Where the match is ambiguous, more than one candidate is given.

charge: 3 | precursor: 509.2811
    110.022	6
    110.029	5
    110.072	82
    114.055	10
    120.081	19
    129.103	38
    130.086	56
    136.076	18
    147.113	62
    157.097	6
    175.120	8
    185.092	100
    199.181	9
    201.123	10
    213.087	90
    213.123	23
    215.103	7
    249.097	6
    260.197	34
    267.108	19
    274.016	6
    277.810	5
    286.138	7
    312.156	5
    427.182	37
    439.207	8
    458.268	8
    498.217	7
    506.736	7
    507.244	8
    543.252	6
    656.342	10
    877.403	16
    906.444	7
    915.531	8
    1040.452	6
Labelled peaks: y1 +K at 147.11, y2 +L at 260.20, y7 at 915.53, y7^2+ at 458.27, b2 +(+26.02)-AD at 213.09, b3 +V at 312.16, b4 +D at 427.18, b5 +A at 498.22, b8 +IHE at 877.40, b8^2+ at 439.21, y1-H2O at 129.10, y1-NH3 at 130.09, a2 at 185.09, internal DV at 215.10, internal HE-H2O at 249.10, internal HE at 267.11, internal VDA at 286.14, imm H at 110.07, imm Y at 136.08
Proposed sequence: (+26.02)-ADVDAIHEYLLLK
Confidence in the match: 0.90
Calculated monoisotopic mass: 1524.8188 Da; Precursor error: +1.8 ppm; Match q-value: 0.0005; Taxon: Homo sapiens; Precursor neutral mass: 1524.821 Da; Residues whose order the peaks leave open: A1-D2, H7-E8, Y9-L11

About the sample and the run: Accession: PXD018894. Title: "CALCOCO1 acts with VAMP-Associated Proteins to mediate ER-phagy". Source species: Homo sapiens. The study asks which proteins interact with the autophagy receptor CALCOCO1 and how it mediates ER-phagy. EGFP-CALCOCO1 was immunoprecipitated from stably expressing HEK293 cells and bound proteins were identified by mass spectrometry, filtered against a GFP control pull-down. Sample conditions: strain: Flp-In T-REx HEK293; material: cell lysate; genotype: stable expression of EGFP-CALCOCO1; treatment: bait: EGFP-CALCOCO1; extract: GFP immunoprecipitate. Protease used: trypsin. How were the spectra acquired? On Q Exactive, using HCD.